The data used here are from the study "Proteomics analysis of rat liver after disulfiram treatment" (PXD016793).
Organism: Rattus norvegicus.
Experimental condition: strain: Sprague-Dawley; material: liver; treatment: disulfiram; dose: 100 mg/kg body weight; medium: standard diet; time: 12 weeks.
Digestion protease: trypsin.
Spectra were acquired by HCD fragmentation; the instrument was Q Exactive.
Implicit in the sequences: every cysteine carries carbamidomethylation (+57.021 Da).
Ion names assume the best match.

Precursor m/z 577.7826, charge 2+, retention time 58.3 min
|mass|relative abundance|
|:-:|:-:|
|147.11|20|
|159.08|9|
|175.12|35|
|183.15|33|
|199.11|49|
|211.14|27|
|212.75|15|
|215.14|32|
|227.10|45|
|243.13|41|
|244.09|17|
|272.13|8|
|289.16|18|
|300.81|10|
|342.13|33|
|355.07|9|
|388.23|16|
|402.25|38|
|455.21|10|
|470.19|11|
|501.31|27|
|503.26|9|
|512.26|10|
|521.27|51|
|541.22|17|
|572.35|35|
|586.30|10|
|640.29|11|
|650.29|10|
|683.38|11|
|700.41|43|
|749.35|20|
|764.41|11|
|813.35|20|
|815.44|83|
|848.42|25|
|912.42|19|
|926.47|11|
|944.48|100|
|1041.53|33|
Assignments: 243.13 b2+ | 175.12 y1+ | 215.14 a2+ | 848.42 y8-CH4SO+ | 813.35 y7+ | 749.35 y7-CH4SO+ | 912.42 y8+ | 388.23 y4+ | 650.29 y6+ | 586.30 y6-CH4SO+ | 503.26 y5+
Peptide call: IEVYM[Oxidation]DGGVR
ID confidence: highly likely
Lower-ranked matches: none in contention
Modified residues: oxidation on M5
Species: Rattus norvegicus
Observed mass: 1153.551 Da
Apparently also in the isolation window: LPEDQAVINR (2+), giving 211.14 b2+ | 289.16 y2+ | 402.25 y3+ | 455.21 b4+ | 501.31 y4+ | 572.35 y5+ | 700.41 y6+ | 815.44 y7+ | 944.48 y8+ | 1041.53 y9+